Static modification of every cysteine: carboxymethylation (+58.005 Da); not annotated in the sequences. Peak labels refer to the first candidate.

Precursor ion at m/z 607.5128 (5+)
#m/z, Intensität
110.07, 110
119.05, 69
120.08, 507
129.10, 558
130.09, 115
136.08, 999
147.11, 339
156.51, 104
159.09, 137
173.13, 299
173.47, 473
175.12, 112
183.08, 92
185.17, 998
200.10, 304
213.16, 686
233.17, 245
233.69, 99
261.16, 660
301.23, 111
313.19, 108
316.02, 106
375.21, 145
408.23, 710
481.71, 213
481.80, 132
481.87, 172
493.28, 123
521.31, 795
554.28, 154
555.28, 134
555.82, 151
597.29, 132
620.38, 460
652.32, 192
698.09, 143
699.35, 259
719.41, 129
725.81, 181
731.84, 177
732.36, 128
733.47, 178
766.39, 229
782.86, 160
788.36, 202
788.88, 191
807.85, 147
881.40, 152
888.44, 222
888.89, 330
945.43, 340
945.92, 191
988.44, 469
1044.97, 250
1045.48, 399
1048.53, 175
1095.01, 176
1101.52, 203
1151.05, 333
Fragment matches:
y1 147.11
y2 261.16
y3 408.23
y4 521.31
y5 620.38
y6 733.47
y17++ 1048.53
y17+++ 699.35
b2 213.16
b19++ 1151.05
y1-H2O 129.10
y1-NH3 130.09
a2 185.17
internal AQ 200.10
internal LAQ 313.19
internal IFN 375.21
immonium H 110.07
immonium F 120.08
immonium Y 136.08
Ranking:
#1 VLAQYYTVTDEHHRSEEELLVIFNK [0.90]
Molecular formula: C137H209N35O43
Monoisotopic mass: 3032.5244 Da
Bond coverage: 8 of 24
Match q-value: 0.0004
From protein: Cell growth-regulating nucleolar protein (LYAR, Q9NX58)
Protein positions: 336-360
Protein's organism: Homo sapiens
Neutral mass: 3032.528 Da
Order taken from the database: V1-L2, A3-V8, T9-L19

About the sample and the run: Source organism: Homo sapiens. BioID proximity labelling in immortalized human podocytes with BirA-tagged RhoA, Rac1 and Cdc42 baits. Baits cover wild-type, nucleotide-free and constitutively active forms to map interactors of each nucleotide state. Recorded for this sample: material: immortalized podocytes, streptavidin pulldown; treatment: BioID bait Cdc42; genotype: wild type. Proteolysis was carried out with trypsin. Spectrometer: Orbitrap Fusion.